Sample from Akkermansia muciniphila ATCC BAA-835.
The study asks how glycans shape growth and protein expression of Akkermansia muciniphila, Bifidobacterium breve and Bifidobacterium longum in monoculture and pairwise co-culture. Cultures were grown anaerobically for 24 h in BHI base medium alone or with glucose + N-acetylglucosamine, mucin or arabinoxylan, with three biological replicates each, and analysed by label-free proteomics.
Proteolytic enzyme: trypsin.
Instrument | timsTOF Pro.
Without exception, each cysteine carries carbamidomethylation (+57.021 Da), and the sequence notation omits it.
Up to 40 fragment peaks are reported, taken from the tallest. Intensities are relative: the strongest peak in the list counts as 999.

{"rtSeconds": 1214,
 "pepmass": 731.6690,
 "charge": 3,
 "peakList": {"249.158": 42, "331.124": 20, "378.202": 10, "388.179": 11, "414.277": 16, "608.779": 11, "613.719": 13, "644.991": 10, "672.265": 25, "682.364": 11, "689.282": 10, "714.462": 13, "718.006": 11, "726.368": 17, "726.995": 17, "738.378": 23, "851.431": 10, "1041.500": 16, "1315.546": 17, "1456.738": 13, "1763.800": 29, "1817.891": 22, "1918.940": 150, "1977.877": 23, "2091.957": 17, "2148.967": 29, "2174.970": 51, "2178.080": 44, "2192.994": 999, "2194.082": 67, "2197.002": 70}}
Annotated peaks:
| m/z | ion |
|---|---|
| 331.124 | b3 |
| 738.378 | y6 |
| 1763.800 | y17 |
| 1977.877 | y19 |
| 2091.957 | y20 |
| 2192.994 | p |
Proposed peptide: TNDVAGDGTTTATVLAESIYR and a calcium ion in place of two protons (+37.947 Da), position not fixed by the fragments, probability 0.40
Neutral mass: 2191.985 Da